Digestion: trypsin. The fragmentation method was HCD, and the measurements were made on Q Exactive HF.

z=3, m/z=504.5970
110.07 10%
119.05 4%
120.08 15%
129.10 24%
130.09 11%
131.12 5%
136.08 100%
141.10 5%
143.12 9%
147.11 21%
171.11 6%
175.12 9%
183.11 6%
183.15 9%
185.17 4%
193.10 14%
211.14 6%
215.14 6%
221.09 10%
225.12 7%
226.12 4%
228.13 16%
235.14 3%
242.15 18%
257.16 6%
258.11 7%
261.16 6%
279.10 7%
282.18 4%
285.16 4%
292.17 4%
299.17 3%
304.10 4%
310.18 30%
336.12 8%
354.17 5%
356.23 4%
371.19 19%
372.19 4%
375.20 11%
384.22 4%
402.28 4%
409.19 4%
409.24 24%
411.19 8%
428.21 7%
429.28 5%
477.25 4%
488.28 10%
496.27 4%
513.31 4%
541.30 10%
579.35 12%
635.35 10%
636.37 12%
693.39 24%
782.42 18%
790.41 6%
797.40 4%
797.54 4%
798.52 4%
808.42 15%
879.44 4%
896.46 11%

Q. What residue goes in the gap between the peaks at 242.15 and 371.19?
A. A residue mass of 129.04, that of glutamate (E), matches the observed gap of 129.04.

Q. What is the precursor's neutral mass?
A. 1510.769 Da, obtained as 3 × (m/z − 1.00728).

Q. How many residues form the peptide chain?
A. Residue count: 14.

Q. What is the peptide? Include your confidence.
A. LQEIGYDGGGIVYK
P(correct): 0.99
Other contenders: none

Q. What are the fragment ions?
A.
m/z 147.11: y1
m/z 310.18: y2
m/z 409.24: y3
m/z 579.35: y5
m/z 636.37: y6
m/z 693.39: y7
m/z 808.42: y8
m/z 242.15: b2
m/z 371.19: b3
m/z 541.30: b5
m/z 129.10: y1-H2O
m/z 130.09: y1-NH3
m/z 292.17: y2-H2O
m/z 790.41: y8-H2O
m/z 225.12: b2-NH3
m/z 513.31: a5
m/z 143.12: internal IG-CO
m/z 171.11: internal IG
m/z 193.10: internal GY-CO
m/z 221.09: internal GY
m/z 258.11: internal QE
m/z 279.10: internal YD
m/z 285.16: internal GGGI
m/z 336.12: internal GYD
m/z 428.21: internal QEIG
m/z 136.08: Imm-Y
Apparently also in the isolation window: INFFINNK (2+, m/z 505.28): b2 228.13, y2 261.16, y3 375.20, y4 488.28, b5 635.35, y6 782.42, y7 896.46